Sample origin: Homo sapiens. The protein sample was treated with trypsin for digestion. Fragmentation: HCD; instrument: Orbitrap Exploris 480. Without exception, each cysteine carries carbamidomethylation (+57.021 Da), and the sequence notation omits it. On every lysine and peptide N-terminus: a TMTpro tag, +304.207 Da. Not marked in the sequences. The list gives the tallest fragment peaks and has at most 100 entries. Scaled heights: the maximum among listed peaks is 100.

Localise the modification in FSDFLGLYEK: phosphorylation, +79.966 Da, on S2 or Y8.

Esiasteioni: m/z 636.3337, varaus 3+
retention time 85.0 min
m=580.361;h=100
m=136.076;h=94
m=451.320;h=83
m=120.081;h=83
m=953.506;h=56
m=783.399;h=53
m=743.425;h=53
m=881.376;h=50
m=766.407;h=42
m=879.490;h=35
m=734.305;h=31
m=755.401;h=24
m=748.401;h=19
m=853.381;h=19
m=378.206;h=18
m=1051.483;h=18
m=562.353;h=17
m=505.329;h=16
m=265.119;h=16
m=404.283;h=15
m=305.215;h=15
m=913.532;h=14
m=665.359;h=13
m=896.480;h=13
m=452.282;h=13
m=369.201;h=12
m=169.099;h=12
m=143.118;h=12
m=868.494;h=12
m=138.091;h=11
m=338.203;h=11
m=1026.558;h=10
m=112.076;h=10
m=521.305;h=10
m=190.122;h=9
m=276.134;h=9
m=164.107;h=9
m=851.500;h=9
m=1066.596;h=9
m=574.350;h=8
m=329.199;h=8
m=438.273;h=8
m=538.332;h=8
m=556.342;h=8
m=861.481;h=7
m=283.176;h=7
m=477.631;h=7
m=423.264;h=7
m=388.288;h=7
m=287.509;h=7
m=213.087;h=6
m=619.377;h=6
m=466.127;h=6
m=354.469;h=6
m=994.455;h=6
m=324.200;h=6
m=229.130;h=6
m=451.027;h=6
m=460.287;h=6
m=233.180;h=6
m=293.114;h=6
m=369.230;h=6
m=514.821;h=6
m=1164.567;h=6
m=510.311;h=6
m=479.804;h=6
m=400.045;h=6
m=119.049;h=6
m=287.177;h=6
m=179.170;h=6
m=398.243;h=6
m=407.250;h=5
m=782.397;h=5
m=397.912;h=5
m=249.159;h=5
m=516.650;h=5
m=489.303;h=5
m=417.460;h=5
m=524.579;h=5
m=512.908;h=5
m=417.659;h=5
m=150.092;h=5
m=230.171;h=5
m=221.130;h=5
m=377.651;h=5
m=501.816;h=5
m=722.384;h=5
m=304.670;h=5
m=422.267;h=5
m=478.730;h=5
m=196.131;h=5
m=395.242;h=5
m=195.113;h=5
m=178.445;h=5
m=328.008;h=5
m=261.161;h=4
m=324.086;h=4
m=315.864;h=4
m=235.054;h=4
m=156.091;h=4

The location is S2: FS(ph)DFLGLYEK. The signal assigned to b3 at 734.305, y3 at 743.425 and b4 at 881.376 is compatible with S2 and not with Y8.

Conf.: firm, 99%
Fragment assignments: 451.320 y1 +K; 580.361 y2 +E; 743.425 y3 +Y; 913.532 y5 +GL; 452.282 b1 +F; 734.305 b3 +S(ph)D; 881.376 b4 +F; 994.455 b5 +L; 1051.483 b6 +G; 1164.567 b7 +L; 562.353 y2-H2O; 521.305 b2-H3PO4; 783.399 b4-H3PO4; 896.480 b5-H3PO4; 953.506 b6-H3PO4; 1066.596 b7-H3PO4; 853.381 a4; 261.161 FL internal; 265.119 YE-CO internal; 293.114 YE internal; 120.081 imm F; 136.076 imm Y; 305.215 whole tag